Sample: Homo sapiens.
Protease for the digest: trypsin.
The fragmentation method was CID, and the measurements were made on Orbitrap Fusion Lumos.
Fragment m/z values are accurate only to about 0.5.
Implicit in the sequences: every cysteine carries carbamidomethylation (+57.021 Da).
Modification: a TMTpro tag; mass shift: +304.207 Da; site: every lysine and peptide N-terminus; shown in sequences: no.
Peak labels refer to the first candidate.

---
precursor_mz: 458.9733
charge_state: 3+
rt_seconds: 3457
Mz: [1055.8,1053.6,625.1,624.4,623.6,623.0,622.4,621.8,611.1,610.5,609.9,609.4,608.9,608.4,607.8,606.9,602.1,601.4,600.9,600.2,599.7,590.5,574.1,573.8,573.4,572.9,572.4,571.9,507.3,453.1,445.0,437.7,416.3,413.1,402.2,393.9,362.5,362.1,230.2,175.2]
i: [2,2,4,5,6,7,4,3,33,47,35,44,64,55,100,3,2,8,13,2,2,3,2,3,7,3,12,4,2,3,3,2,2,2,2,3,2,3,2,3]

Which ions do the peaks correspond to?
175.2 -> y1, 402.2 -> y4^2, 507.3 -> y6^2, 362.1 -> b1, 572.4 -> b3, 600.9 -> b6^2, 590.5 -> y2-NH3, 453.1 -> p-H2O^3

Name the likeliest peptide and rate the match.
1. GPLPVKR (prob. 95%)

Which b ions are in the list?
b1, b3 and b6.

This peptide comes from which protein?
RNA-binding motif protein, X chromosome (RBMX, P38159), residues 145 to 151; number of other genes with the same peptide: 1.

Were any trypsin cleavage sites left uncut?
After K6; 1 in total.